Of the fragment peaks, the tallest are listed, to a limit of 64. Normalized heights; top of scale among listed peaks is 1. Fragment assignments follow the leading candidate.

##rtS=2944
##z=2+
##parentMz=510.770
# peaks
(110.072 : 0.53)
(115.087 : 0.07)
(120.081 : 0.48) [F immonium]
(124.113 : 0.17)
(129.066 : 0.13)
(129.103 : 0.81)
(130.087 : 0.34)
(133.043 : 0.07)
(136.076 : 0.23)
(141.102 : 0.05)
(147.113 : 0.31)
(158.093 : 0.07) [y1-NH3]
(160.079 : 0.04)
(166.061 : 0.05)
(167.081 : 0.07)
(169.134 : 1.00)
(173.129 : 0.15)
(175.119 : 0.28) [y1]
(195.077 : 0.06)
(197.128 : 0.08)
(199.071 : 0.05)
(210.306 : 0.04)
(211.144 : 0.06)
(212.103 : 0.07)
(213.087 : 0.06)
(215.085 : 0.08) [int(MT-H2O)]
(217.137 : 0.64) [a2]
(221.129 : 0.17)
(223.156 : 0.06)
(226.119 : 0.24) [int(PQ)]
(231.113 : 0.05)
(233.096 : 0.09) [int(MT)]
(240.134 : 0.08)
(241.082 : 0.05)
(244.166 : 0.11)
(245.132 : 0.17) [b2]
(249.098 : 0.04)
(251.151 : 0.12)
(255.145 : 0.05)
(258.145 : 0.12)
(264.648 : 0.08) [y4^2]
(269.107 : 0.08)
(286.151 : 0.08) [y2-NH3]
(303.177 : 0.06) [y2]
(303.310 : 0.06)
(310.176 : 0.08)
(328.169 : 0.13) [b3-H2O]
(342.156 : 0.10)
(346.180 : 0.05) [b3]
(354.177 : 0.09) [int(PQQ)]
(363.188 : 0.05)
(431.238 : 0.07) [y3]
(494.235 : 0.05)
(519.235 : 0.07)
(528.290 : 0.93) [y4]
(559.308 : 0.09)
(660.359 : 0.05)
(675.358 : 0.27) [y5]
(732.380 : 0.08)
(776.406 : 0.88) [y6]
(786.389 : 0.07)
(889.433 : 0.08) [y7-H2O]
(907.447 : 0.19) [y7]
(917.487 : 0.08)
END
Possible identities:
- IMTFPQQR | 99%
PTMs: none | Intensity explained: 45% | Backbone bonds with an ion: 7 of 7 | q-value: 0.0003 | Source protein: sn-1-specific diacylglycerol lipase ABHD11 (Abhd11, Q8K4F5) | Position in protein: 238-245 | Protein's organism: Mus musculus | Neutral mass: 1019.525 Da

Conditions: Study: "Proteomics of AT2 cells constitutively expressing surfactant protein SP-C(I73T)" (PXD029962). The sample is from Mus musculus. Experimental condition: strain: C57BL/6J; material: isolated lung alveolar type 2 cells; genotype: Sftpc I73T knock-in (I73T/CreERT). The protease here was trypsin. Acquisition details: instrument Q Exactive HF, fragmentation HCD.